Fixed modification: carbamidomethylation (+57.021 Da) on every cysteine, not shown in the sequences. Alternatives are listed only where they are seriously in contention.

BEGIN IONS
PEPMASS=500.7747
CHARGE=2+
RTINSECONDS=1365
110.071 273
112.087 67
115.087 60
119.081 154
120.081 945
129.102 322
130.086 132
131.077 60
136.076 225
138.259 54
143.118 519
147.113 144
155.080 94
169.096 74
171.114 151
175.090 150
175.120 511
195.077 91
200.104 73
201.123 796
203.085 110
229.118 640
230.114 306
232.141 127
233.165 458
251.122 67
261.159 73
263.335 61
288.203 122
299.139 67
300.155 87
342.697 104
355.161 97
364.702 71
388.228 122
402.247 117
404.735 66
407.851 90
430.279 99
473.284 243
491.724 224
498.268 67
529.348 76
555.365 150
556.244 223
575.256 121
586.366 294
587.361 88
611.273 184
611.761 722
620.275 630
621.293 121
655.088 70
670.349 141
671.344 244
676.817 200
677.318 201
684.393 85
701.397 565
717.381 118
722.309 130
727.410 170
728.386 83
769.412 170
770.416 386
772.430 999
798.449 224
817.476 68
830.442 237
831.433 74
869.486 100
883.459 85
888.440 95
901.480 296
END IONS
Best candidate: VEADIANLR (prob. 99%)
Mods: none | Chemical formula: C42H73N13O15 | Theoretical neutral mass: 999.5349 Da | Error: -0.1 ppm | Intensity explained: 31% | Precursor neutral mass: 999.535 Da | Peptide ends: one end was not made by the enzyme
Assigned peaks: y(7) 772.43; a(2) 201.12; b(2) 229.12; y(6) 701.40; y(1) 175.12; y(8) 901.48; y(5) 586.37; y(4) 473.28; y(2) 288.20; y(3) 402.25; b(3) 300.16; y(8)-H2O 883.46; immonium R-NH3 112.09

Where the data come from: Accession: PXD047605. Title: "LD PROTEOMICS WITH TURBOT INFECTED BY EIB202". Sample: Scophthalmus maximus. Digestion protease: trypsin. Acquisition details: instrument Q Exactive HF, fragmentation HCD.